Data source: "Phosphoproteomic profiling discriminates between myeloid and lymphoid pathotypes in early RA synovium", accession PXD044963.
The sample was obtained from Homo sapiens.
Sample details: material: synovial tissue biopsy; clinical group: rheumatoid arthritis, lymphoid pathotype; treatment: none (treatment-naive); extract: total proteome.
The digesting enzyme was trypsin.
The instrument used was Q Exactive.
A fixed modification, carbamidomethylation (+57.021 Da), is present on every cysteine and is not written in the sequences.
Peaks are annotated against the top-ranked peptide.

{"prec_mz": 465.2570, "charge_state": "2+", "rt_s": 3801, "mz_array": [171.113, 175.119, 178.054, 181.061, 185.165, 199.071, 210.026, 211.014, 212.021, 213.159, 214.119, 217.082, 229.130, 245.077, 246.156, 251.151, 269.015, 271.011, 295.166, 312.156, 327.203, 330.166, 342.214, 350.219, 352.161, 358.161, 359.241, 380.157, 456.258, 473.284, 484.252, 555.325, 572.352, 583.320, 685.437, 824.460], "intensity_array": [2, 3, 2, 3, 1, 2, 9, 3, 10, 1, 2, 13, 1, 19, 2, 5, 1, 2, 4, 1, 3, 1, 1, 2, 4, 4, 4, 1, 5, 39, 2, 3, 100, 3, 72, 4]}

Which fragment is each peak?
y1 +R 175.12
y2 +A 246.16
y3 +I 359.24
y4 +N 473.28
y5 +V 572.35
y6 +I 685.44
b2 +DE 245.08
b3 +I 358.16
y2-NH3 229.13
y3-NH3 342.21
y5-NH3 555.33
a2 217.08
a3 330.17
internal-IV-CO 185.17
internal-IV 213.16
internal-VN 214.12
internal-IVN 327.20

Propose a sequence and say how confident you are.
DEIVNIAR - 99%

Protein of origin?
Large ribosomal subunit protein uL11 (RPL12, P30050), residues 107 to 114.

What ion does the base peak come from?
m/z 572.352 represents y5, namely the last 5 residues (VNIAR), charge 1+.